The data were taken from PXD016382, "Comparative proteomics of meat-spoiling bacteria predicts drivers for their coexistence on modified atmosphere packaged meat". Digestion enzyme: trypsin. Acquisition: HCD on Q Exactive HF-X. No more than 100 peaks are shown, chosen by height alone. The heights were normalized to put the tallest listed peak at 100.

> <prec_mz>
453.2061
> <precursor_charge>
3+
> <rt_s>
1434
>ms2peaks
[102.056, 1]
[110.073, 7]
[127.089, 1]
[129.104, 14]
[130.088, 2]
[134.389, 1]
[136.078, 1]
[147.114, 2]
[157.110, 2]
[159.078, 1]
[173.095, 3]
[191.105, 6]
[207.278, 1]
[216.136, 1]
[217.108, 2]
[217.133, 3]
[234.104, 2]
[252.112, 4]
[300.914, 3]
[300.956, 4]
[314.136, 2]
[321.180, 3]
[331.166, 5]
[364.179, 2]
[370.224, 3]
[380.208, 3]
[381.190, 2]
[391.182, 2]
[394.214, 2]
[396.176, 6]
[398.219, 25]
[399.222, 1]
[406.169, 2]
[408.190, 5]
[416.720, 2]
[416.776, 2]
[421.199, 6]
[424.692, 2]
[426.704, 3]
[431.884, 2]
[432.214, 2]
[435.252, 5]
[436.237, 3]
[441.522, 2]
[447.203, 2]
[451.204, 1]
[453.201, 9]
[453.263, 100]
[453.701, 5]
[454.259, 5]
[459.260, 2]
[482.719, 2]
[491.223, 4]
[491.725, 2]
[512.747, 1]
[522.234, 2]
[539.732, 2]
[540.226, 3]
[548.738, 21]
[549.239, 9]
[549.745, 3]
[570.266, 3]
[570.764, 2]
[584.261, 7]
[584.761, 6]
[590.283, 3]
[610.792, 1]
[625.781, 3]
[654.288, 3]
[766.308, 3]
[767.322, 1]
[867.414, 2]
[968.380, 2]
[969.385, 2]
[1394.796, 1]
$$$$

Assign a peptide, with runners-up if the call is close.
KSDPTHDAEDATA
Confidence: very strong
Not ruled out: n/a

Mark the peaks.
191.105: y2
216.136: b2
331.166: b3
391.182: b7^2
426.704: b8^2
491.223: b9^2
548.738: b10^2
584.261: b11^2
173.095: y2-18
406.169: y8-18^2
314.136: b3-17
539.732: b10-18^2
540.226: b10-17^2
625.781: b12-18^2
447.203: prec-18^3
522.234: internal PTHDA
102.056: Imm-E
110.073: Imm-H
491.725: b9^2 13C
549.239: b10^2 13C
549.745: b10^2 13C2
584.761: b11^2 13C